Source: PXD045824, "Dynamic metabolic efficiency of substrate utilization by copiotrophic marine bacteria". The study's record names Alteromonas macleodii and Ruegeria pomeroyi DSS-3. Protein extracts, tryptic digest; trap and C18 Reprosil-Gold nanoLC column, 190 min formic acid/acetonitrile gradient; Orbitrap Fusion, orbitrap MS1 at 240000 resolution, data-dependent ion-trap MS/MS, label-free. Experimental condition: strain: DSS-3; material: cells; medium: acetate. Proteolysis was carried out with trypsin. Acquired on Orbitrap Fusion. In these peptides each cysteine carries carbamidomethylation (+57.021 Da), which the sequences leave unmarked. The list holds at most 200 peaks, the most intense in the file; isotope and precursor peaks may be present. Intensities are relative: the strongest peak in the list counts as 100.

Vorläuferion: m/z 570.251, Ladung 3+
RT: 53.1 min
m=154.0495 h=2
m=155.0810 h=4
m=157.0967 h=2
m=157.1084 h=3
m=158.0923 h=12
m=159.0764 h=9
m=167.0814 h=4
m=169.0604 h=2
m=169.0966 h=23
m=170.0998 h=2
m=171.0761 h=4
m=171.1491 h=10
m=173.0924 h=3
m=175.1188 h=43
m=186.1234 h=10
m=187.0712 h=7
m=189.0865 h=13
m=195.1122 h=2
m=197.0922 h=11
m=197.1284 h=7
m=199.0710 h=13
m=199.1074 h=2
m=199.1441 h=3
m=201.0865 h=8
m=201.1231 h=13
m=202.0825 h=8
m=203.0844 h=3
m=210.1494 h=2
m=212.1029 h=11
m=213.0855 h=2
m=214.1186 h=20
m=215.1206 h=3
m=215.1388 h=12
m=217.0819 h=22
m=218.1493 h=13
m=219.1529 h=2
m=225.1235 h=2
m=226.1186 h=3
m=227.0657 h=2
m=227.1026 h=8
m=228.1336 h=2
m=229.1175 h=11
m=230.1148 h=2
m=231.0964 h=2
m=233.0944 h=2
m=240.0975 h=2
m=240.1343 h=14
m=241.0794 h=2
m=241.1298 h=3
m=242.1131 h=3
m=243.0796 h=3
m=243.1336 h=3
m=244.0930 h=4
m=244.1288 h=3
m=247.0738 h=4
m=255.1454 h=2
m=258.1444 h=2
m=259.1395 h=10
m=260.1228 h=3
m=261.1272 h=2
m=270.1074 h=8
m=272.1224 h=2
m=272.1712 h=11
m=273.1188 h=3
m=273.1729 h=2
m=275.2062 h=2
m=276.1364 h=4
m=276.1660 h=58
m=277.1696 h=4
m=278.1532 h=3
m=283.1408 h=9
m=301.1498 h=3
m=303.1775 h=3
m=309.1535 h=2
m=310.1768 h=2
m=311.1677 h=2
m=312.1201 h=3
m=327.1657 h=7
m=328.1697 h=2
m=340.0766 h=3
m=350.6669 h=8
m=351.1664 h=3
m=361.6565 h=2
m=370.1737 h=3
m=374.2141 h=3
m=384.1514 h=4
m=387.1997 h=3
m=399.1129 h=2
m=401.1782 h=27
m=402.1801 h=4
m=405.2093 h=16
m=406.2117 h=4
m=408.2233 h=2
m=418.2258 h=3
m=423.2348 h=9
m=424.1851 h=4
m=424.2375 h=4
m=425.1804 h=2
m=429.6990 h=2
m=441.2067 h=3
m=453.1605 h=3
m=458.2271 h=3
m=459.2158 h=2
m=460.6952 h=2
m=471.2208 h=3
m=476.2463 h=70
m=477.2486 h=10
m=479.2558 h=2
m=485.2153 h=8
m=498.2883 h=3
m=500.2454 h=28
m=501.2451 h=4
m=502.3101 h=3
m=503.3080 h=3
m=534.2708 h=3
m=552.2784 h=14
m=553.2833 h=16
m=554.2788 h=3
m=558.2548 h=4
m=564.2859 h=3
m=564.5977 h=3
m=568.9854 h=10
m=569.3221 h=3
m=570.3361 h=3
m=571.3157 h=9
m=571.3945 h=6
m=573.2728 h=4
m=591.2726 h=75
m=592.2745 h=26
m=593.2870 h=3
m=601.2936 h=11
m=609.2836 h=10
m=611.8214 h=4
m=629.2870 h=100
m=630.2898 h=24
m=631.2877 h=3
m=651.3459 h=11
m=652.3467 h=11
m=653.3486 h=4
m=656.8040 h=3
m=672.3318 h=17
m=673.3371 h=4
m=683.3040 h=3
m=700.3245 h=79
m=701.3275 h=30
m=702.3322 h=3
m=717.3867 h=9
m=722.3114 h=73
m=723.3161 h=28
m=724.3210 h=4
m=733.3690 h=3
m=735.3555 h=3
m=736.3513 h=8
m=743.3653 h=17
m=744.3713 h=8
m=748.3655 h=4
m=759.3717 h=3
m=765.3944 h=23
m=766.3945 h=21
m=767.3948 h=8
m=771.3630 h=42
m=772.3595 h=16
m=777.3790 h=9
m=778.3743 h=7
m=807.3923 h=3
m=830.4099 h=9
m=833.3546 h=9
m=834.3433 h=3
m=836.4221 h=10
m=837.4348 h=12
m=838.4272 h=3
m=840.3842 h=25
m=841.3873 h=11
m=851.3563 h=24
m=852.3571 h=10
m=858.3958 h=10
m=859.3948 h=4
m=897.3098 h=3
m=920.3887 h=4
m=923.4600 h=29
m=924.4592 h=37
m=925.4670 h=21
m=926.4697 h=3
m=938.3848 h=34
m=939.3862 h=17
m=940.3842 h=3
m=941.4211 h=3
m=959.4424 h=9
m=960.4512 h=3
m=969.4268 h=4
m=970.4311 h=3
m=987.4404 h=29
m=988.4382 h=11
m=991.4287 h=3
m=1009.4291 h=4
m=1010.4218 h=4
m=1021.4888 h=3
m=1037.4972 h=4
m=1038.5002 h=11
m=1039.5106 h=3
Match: REDVEAASEMDAETR, probability 99%
Modified residues: none
Calculated monoisotopic mass: 1707.7370 Da
Bonds covered: 12 of 14
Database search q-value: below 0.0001
Source protein: Cytochrome c-type biogenesis protein CycH (cycH, Q5LQY3)
Position in protein: 324-338
Species: Ruegeria pomeroyi
Order not fixed by the main ion series: R1-D3
Peak assignments:
mz,ion
157.1084,y_1-H2O+
158.0923,y_1-NH3+
159.0764,internal AS
173.0924,internal EA-CO
175.1188,y_1+
187.0712,internal DA
189.0865,internal SE-CO
199.0710,internal SE-H2O
201.0865,internal EA
201.1231,internal VE-CO
213.0855,internal ET-H2O
217.0819,internal SE
229.1175,internal VE
230.1148,y_4-NH3++
231.0964,internal ET
242.1131,b_4-NH3++
247.0738,internal MD
259.1395,y_2-NH3+
272.1224,internal EAA
276.1660,y_2+
277.1696,y_2+ isotope
350.6669,b_6++
351.1664,b_6++ isotope
361.6565,y_6++
384.1514,b_3-NH3+
387.1997,y_3-H2O+
401.1782,b_3+
402.1801,b_3+ isotope
405.2093,y_3+
406.2117,y_3+ isotope
429.6990,b_8++
459.2158,y_4-NH3+
460.6952,y_8-H2O++
476.2463,y_4+
477.2486,y_4+ isotope
485.2153,b_9-H2O++
500.2454,b_4+
501.2451,b_4+ isotope
591.2726,y_5+
592.2745,y_5+ isotope
601.2936,a_5+
629.2870,b_5+
630.2898,b_5+ isotope
631.2877,b_5+ 2nd isotope
672.3318,a_6+
673.3371,a_6+ isotope
683.3040,b_6-NH3+
700.3245,b_6+
701.3275,b_6+ isotope
702.3322,b_6+ 2nd isotope
722.3114,y_6+
723.3161,y_6+ isotope
724.3210,y_6+ 2nd isotope
743.3653,a_7+
744.3713,a_7+ isotope
771.3630,b_7+
772.3595,b_7+ isotope
840.3842,b_8-H2O+
841.3873,b_8-H2O+ isotope
851.3563,y_7+
852.3571,y_7+ isotope
858.3958,b_8+
859.3948,b_8+ isotope
938.3848,y_8+
939.3862,y_8+ isotope
940.3842,y_8+ 2nd isotope
959.4424,a_9+
960.4512,a_9+ isotope
969.4268,b_9-H2O+
970.4311,b_9-H2O+ isotope
987.4404,b_9+
988.4382,b_9+ isotope
1009.4291,y_9+
Probable second peptide in the scan: VNSANVEFTR (2+, m/z 568.79): b_2+ 214.1186, b_3+ 301.1498, y_3+ 423.2348, y_4+ 552.2784, y_5+ 651.3459, y_7+ 836.4221, y_8+ 923.4600, y_9+ 1037.4972